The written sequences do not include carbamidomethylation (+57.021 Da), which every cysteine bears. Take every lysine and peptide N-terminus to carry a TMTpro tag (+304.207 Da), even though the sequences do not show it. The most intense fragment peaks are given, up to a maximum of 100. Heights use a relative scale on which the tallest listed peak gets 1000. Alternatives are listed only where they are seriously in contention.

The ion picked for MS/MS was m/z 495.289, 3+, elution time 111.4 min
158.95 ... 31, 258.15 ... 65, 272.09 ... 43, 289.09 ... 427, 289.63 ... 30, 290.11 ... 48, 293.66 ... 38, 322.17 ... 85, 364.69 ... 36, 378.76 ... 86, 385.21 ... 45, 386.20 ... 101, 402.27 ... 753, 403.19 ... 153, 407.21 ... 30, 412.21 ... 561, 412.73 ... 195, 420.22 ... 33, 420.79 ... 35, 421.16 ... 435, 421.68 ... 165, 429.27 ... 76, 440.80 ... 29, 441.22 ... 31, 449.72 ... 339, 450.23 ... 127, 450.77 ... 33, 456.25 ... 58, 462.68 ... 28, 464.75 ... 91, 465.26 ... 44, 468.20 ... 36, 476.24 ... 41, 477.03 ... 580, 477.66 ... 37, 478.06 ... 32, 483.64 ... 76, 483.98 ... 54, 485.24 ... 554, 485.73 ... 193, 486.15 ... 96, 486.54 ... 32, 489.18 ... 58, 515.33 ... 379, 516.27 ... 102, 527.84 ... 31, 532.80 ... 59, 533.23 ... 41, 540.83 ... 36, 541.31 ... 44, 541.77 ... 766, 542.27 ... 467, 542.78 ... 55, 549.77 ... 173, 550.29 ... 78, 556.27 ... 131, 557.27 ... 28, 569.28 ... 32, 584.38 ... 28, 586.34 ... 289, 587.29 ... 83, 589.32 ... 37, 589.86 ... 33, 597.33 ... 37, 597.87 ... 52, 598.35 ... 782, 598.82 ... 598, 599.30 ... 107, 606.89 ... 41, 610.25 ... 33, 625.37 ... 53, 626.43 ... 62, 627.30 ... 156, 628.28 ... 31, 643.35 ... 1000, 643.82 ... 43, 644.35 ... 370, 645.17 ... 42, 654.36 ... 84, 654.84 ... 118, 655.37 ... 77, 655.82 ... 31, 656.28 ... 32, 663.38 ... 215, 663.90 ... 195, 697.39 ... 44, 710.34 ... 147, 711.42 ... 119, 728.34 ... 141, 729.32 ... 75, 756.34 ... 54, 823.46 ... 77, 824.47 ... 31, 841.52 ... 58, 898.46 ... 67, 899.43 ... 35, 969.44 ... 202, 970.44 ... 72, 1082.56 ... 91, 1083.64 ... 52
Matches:
1) LPAGGGRGLEPR [70%]
2) PLAGGGRGLEPR [20%]
Precursor neutral mass: 1482.845 Da
Peak identities for the leading candidate:
272.09 → y2
322.17 → b4(2+)
421.16 → y8(2+)
449.72 → y9(2+)
485.24 → y10(2+)
515.33 → b2
516.27 → b2 M+1
542.27 → b9(2+)
586.34 → b3
587.29 → b3 M+1
606.89 → b10(2+)
625.37 → b4-H2O
643.35 → b4
710.34 → y6-NH3
841.52 → y8
898.46 → y9
899.43 → y9 M+1
969.44 → y10

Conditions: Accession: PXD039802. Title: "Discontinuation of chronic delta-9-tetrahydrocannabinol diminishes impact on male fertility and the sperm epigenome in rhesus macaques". The sample material stems from Macaca mulatta. The sample: run type: fraction series; material: seminal fluid; mixed conditions: pre-THC, moderate THC, heavy THC and post-discontinuation samples plus pooled reference. The digestion used trypsin. Acquisition was done on Orbitrap Fusion. Fragments were measured at unit resolution, so match them within 0.5 m/z.